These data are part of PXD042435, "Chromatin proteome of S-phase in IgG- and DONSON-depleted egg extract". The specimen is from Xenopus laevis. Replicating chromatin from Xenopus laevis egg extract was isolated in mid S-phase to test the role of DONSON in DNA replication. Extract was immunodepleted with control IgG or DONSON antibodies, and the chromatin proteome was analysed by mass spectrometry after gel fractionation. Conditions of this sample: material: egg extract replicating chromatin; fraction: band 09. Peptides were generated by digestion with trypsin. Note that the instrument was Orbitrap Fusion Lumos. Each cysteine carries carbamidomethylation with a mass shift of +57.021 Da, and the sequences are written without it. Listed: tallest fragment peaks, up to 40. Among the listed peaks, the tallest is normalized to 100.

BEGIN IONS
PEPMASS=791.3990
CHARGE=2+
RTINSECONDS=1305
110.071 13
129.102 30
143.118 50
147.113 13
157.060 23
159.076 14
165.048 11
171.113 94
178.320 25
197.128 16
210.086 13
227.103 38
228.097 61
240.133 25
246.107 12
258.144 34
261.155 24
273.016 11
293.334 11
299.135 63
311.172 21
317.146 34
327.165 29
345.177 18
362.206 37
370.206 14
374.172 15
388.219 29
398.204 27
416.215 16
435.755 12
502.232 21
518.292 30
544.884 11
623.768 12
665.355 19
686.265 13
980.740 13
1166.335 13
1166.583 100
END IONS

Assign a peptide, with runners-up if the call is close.
VASSAPEFQFGVTNK
Est. probability: 0.99
Other candidates: none

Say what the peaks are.
* 147.11 = y1
* 261.16 = y2
* 362.21 = y3
* 518.29 = y5
* 665.36 = y6
* 1166.58 = y10
* 171.11 = b2
* 258.14 = b3
* 345.18 = b4
* 416.22 = b5
* 129.10 = y1-H2O
* 240.13 = b3-H2O
* 327.17 = b4-H2O
* 398.20 = b5-H2O
* 143.12 = a2
* 388.22 = a5
* 159.08 = int(AS)
* 227.10 = int(PE)
* 228.10 = int(ASS-H2O)
* 246.11 = int(ASS)
* 317.15 = int(ASSA)
* 374.17 = int(PEF)
* 502.23 = int(PEFQ)

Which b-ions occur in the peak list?
b2, b3, b4 and b5.